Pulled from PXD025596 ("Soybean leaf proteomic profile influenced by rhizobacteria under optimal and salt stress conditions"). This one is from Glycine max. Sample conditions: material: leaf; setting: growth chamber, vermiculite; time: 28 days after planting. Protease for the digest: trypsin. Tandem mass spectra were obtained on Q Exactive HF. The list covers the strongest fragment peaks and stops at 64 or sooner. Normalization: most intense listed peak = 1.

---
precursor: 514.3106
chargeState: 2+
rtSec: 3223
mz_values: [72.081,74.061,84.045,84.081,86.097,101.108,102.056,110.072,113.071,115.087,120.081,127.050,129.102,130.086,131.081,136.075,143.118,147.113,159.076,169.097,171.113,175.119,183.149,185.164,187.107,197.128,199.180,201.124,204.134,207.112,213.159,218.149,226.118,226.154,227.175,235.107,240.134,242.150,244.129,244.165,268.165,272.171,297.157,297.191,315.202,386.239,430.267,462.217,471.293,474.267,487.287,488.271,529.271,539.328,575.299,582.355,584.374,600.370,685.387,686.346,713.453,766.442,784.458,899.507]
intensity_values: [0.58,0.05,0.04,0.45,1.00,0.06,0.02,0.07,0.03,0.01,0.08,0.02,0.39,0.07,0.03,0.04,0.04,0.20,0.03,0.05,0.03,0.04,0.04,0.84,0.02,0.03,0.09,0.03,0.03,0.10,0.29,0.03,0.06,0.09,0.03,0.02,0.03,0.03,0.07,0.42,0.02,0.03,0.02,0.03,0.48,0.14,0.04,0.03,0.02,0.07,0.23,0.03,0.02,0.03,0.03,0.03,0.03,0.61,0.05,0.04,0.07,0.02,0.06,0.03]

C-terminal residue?
Lysine (K)

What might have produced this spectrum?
{"KDTVIGAVPK": "near certain"}

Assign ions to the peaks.
147.113 = y1, 244.165 = y2, 471.293 = y5, 584.374 = y6, 244.129 = b2, 685.387 = b7, 784.458 = b8, 129.102 = y1-H2O, 130.086 = y1-NH3, 226.154 = y2-H2O, 226.118 = b2-H2O, 766.442 = b8-H2O, 101.108 = a1, 242.150 = int. IGA, 268.165 = int. AVP, 72.081 = V immonium, 74.061 = T immonium, 84.081 = K-NH3 immonium, 86.097 = L/I immonium

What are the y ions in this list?
y1, y2, y5 and y6.